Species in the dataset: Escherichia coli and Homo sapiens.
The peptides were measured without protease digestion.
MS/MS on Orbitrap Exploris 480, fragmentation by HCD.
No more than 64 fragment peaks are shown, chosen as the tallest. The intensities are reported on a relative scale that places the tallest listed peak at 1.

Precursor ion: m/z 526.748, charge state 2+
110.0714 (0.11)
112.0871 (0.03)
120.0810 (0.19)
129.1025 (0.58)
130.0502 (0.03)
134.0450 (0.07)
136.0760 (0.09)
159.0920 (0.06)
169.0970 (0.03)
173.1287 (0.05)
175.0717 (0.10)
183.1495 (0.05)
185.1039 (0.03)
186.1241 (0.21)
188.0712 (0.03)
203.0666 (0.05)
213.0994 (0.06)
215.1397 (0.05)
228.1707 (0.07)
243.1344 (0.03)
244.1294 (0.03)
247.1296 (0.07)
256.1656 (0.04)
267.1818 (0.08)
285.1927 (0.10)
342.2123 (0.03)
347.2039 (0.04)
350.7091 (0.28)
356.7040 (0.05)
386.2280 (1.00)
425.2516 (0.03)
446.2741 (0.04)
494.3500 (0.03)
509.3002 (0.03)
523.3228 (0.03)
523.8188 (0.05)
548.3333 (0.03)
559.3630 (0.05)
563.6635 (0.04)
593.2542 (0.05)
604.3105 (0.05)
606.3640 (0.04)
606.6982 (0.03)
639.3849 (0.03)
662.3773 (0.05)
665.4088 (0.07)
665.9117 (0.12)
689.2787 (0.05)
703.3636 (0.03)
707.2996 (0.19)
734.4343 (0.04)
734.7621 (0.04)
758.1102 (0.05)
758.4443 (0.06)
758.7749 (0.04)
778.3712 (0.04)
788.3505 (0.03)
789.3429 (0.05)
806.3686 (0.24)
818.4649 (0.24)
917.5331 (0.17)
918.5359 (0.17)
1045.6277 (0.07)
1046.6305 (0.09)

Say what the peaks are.
134.0450 = y1 +D; 247.1296 = y2 +L; 703.3636 = y6; 203.0666 = b2 +DS; 593.2542 = b5 +FDK; 707.2996 = b6 +N; 806.3686 = b7 +V; 789.3429 = b7-NH3; 175.0717 = a2; 778.3712 = a7; 120.0810 = immonium F

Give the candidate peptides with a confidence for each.
DSFDKNVLD [0.98]